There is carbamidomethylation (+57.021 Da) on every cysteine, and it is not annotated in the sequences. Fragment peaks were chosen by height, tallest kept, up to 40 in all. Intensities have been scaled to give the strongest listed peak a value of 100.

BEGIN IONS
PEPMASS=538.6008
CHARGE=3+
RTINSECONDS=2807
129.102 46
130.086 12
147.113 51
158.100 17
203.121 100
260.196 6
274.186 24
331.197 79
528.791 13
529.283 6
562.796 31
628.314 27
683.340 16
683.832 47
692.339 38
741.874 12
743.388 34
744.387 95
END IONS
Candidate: MVQMHANQREEIK
Reliability: confident
PTMs: none; Molecular formula: C66H112N22O21S2; Calculated mass: 1612.7814 Da; Precursor error: -0.5 ppm; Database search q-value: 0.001; Organism: Pseudomonas putida
Explained peaks: {"y1": 147.113, "y2": 260.196, "y9^2": 562.796, "y10^2": 628.314, "y11^2": 692.339, "y12^2": 741.874, "y1-H2O": 129.102, "y1-NH3": 130.086, "y11-H2O^2": 683.340, "y11-NH3^2": 683.832, "a2": 203.121}

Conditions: The sample was obtained from Pseudomonas putida KT2440. Sample conditions: strain: PaW85 (KT2440 isogenic); material: whole cells; genotype: wild type; medium: M9 glucose + casamino acids; time: mid-log phase. The proteins were cleaved with trypsin. Spectra were acquired on LTQ Orbitrap XL.